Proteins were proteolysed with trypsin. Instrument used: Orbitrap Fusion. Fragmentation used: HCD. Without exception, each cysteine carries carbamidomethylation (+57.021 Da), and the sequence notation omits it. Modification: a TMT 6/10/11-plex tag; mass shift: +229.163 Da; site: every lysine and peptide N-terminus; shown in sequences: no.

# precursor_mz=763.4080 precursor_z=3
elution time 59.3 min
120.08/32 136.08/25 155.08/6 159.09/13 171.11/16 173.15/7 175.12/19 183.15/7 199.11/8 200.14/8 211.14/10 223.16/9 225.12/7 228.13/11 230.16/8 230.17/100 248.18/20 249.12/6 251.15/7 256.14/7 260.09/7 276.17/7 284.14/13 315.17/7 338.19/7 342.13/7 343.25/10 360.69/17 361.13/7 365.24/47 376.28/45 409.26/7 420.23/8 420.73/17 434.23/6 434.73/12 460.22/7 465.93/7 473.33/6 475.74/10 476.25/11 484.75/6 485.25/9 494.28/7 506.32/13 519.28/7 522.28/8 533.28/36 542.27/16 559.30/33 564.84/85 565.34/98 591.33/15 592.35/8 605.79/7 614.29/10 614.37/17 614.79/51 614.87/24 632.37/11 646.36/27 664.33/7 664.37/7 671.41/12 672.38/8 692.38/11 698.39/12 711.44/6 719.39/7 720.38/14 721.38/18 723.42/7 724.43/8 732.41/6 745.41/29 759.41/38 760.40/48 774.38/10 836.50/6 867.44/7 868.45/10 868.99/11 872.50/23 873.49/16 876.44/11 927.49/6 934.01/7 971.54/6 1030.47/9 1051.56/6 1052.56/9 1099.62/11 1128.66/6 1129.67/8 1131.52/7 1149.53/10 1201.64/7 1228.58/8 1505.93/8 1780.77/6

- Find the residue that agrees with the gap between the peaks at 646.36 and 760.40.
  The distance between the peaks is 114.04, which fits the residue mass of asparagine (N), 114.04.

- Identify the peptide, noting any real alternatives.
  SSELNLNSDGGLLSLPWTR [0.99]

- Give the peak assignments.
  m/z 159.09: imm. W
m/z 175.12: y1
m/z 230.17: intact tag
m/z 276.17: y2
m/z 533.28: b3
m/z 542.27: y4-17
m/z 559.30: y4
m/z 646.36: b4
m/z 672.38: y5
m/z 732.41: a5
m/z 759.41: y6
m/z 760.40: b5
m/z 872.50: y7
m/z 873.49: b6
m/z 1099.62: y10
Looks chimeric with: MASLEDASDVLAHIGTCLR/3 at m/z 763.39, with b3 519.28, b4 632.37, y6 719.39, b6 876.44, y8 927.49, b9 1149.53